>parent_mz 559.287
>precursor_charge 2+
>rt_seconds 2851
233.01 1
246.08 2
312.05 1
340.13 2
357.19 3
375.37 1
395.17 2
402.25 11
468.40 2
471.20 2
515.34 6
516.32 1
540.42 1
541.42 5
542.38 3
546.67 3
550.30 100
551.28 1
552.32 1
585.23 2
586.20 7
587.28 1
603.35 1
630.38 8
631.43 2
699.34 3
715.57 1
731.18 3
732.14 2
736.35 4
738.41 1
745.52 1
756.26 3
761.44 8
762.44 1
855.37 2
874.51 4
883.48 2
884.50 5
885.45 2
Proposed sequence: QDIMDLGVAR (0.99)
PTMs: none
Elemental formula: C46H80N14O16S
Calculated monoisotopic mass: 1116.5597 Da
Matched intensity: 76%
Bonds covered: 6 of 9
Measured neutral mass: 1116.559 Da
Order not shown by the fragments: Q1-D2, G7-V8, A9-R10
Fragment annotation:
246.08	y2
357.19	b3
402.25	y4
471.20	b4-NH3
515.34	y5
516.32	y5 iso1
550.30	p-H2O 2+
586.20	b5-NH3
587.28	b5-NH3 iso1
630.38	y6
631.43	y6 iso1
699.34	b6-NH3
756.26	b7-NH3
761.44	y7
762.44	y7 iso1
874.51	y8

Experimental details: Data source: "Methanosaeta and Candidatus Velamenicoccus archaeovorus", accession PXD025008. Sample conditions: run type: fraction series; organism: Methanosaeta and Candidatus Velamenicoccus archaeovorus (enrichment culture); material: cells; medium: methanogenic medium with limonene as carbon source; extract: 10 000 S pellet (10kS cells); fraction: gel slice 02. Proteolysis was carried out with trypsin. MS instrument: LTQ Orbitrap Velos | fragmentation: CID. Fragment masses are of low resolution, good to about 0.5 m/z.